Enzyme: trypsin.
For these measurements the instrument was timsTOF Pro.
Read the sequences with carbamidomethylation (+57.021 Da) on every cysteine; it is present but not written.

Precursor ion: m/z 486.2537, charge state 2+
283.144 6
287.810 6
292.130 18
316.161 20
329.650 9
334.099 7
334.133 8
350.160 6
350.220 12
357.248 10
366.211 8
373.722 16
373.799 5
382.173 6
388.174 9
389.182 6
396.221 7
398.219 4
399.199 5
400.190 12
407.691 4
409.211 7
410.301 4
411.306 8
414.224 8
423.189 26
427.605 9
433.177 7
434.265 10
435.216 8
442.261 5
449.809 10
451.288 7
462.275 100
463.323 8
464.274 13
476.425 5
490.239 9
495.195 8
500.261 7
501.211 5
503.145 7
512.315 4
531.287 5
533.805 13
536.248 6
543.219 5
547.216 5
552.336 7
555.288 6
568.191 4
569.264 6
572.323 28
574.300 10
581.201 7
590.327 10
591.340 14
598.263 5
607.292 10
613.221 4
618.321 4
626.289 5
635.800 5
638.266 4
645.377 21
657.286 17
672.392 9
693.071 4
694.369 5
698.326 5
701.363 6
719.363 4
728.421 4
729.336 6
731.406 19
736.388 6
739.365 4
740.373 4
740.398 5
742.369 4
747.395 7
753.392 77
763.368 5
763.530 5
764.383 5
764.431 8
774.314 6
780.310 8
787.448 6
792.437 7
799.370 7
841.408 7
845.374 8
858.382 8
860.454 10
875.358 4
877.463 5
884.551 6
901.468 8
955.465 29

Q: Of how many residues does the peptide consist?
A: Number of residues: 8.

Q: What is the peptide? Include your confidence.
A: AFYQPFAK (prob. 90%)

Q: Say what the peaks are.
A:
m/z 382.173: b3
m/z 389.182: int(YQP)
m/z 462.275: y4
m/z 536.248: int(FYQP)
m/z 590.327: y5
m/z 607.292: b5
m/z 753.392: y6